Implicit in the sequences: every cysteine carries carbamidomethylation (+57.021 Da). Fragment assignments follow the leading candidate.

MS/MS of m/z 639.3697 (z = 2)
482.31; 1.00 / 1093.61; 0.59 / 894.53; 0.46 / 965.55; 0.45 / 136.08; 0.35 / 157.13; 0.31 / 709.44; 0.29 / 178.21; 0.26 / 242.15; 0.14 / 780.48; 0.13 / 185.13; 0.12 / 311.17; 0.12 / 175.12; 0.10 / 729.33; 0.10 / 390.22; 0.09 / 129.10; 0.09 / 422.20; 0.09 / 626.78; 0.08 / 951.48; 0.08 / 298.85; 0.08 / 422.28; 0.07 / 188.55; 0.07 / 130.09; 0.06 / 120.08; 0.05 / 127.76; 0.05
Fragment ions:
175.12 y1+ +R
482.31 y4+ +PPL
709.44 y6+ +NL
780.48 y7+ +A
965.55 y9+ +AN
1093.61 y11+ +GA
185.13 b2+ +AL
242.15 b3+ +G
157.13 a2+
Suggested sequence: ALGAANANLPPLR (confident, 99%)
Modifications: none
Share of listed intensity explained: 60%
Bond coverage: 7 of 12

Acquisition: Species listed for the study: Spodoptera frugiperda and Trichoplusia ni. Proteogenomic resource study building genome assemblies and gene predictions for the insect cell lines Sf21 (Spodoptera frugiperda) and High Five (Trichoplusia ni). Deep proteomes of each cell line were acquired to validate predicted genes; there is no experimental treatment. Experimental condition: strain: High Five; material: cells; extract: tryptic peptides, high pH reversed-phase prefractionated; method: MaxQuant Andromeda peak list, HCD FTMS. The sample was digested using trypsin. Peaks come from MaxQuant's processed lists, in which most multiply charged fragments are given as 1+.